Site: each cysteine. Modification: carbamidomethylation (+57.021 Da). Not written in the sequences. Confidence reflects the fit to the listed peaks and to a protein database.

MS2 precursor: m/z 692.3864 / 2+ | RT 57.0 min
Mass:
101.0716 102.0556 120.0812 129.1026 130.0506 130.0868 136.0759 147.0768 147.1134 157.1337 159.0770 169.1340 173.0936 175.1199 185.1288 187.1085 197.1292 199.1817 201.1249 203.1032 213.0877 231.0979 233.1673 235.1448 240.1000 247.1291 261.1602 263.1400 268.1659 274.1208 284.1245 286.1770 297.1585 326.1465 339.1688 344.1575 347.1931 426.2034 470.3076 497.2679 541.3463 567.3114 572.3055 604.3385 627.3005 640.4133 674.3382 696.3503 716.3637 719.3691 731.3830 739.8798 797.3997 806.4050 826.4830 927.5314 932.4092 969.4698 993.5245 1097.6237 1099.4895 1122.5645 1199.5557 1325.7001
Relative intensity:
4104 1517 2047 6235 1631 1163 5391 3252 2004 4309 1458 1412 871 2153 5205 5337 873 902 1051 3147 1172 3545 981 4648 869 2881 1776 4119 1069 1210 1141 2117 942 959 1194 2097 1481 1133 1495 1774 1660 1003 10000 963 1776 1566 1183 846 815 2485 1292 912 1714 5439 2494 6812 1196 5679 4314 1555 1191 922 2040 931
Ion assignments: 175.1199 y(1), 470.3076 y(4), 541.3463 y(5), 640.4133 y(6), 826.4830 y(8), 927.5314 y(9), 1097.6237 y(11), 159.0770 b(2), 344.1575 b(4), 604.3385 y(12)-H2O^2, 326.1465 b(4)-H2O, 101.0716 Imm-Q, 102.0556 Imm-E
Peptide: SAQGITGEVAPVVR - very strong
Modifications: none
Calculated mass: 1382.7518 Da
Mass error: +4.7 ppm
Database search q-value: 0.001
Taxon: Marchantia polymorpha

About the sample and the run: Sample origin: Marchantia polymorpha. The digest was prepared with trypsin. Instrument and fragmentation method: Q Exactive, HCD.